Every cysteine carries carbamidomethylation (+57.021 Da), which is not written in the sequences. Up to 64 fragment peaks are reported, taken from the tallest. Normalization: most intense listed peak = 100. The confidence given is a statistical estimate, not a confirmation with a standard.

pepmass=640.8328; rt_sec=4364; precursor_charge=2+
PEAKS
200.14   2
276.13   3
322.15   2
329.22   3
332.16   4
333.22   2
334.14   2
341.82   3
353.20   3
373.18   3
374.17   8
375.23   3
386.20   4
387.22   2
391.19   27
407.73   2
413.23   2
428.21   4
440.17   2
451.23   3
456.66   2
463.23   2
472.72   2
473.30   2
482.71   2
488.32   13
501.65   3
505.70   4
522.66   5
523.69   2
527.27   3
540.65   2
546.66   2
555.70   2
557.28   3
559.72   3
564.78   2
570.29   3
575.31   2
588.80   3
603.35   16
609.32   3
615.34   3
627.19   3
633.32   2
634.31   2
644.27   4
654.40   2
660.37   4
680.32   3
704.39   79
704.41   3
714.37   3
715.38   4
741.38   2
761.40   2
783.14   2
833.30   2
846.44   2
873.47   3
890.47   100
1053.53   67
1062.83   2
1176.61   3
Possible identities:
  NLYWTDISLR (high)
Modifications: none | Elemental formula: C59H89N15O17 | Theoretical neutral mass: 1279.6561 Da | Intensity explained: 70% | Bond coverage: 6 of 9 | Neutral mass: 1279.651 Da | Residues the ladder does not order: N1-L2, S8-R10
Marked peaks: 200.14 is a2, 373.18 is b3-H2O, 374.17 is b3-NH3, 375.23 is y3, 391.19 is b3, 463.23 is internal LYW, 488.32 is y4, 527.27 is y8++, 575.31 is y9-NH3++, 603.35 is y5, 704.39 is y6, 890.47 is y7, 1053.53 is y8

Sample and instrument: The sample was taken from Bos taurus. Protease for the digest: trypsin. Run on timsTOF Pro.